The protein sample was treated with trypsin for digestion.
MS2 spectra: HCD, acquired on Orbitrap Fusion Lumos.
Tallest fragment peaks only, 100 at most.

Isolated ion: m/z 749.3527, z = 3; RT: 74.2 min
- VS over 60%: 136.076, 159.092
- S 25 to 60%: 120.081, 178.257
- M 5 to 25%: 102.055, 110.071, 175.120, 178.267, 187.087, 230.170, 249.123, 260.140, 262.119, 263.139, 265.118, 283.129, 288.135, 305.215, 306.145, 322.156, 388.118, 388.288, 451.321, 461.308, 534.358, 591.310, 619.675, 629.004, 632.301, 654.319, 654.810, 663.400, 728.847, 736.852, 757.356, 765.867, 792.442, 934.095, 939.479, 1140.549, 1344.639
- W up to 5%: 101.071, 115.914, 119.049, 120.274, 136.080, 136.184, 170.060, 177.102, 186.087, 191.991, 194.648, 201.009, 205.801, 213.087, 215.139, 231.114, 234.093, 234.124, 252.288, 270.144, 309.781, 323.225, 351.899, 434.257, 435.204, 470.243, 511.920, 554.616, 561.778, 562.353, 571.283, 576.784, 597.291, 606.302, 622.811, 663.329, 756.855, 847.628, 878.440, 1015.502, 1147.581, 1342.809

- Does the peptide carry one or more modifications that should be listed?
  Yes, namely a TMTpro tag on K2 and oxidation on M5.

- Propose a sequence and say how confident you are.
  TK[TMTpro]EEM[Oxidation]SNANFGFTWYT
How sure: 99%

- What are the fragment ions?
  159.092 imm. W, 136.076 imm. Y, 120.081 imm. F, 283.129 y2+, 534.358 b2+, 736.852 b10++, 663.400 b3+, 265.118 y2-H2O+, 288.135 int TW, 305.215 tag ion, 792.442 b4+, 260.140 int TW-CO, 654.810 b9-NH3++, 757.356 b11-NH3++ 13C, 262.119 int NF, 306.145 int GFT, 249.123 int FT, 939.479 b5+, 1140.549 b7+, 102.055 y1-H2O+, 654.319 b9-H2O++, 756.855 b11-NH3++, 435.204 int FTW, 186.087 int NA, 562.353 int K[TMTpro]E, 606.302 b8++, 561.778 b7-H2O++, 470.243 b5++, 231.114 int FT-H2O, 597.291 b8-H2O++, 234.124 int NF-CO

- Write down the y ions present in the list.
  y2.

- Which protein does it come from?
  NADH dehydrogenase [ubiquinone] 1 alpha subcomplex subunit 13 (Ndufa13, Q9ERS2), residues 129 to 144.

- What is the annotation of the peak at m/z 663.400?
  The ion b3+ gives the peak at m/z 663.400; it corresponds to the first 3 residues (TKE), charge 1+.